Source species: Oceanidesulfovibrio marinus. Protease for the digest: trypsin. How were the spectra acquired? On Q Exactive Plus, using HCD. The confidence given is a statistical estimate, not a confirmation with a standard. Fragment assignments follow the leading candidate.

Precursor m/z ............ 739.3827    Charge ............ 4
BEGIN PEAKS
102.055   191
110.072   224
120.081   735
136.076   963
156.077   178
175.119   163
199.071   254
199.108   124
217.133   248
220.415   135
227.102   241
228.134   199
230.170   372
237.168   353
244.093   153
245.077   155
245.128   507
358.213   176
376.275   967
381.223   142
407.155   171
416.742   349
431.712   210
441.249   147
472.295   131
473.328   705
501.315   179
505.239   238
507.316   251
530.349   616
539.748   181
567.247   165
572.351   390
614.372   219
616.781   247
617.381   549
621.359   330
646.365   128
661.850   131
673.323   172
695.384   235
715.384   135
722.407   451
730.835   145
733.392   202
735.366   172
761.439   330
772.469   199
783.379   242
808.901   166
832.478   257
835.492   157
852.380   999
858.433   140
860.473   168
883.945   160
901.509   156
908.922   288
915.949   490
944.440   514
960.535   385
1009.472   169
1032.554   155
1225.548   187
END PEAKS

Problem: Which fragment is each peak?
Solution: y1 (376.28), y2 (473.33), y2²⁺ (237.17), y3 (530.35), y4 (617.38), y6 (860.47), y8 (1032.55), y11²⁺ (695.38), b2 (472.30), b4 (646.37), b5 (733.39), b7 (1009.47), b9 (1225.55), b5-H2O (715.38), LPF internal (358.21), E immonium (102.06), F immonium (120.08), whole tag (230.17)

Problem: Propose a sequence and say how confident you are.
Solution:
1. (tmt)-ELSSSM(ox)ESEINLPFITADQSGPK(tmt) 99%

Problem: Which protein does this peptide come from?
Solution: Chaperone protein DnaK (dnaK, A0A6P1ZEN0), residues 266 to 288.

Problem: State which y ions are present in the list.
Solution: y1, y2, y3, y4, y6, y8 and y11.

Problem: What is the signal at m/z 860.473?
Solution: m/z 860.473 is labelled y6, which refers to the last 6 residues (DQSGPK), charge 1+.

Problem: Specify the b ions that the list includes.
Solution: b2, b4, b5, b7 and b9.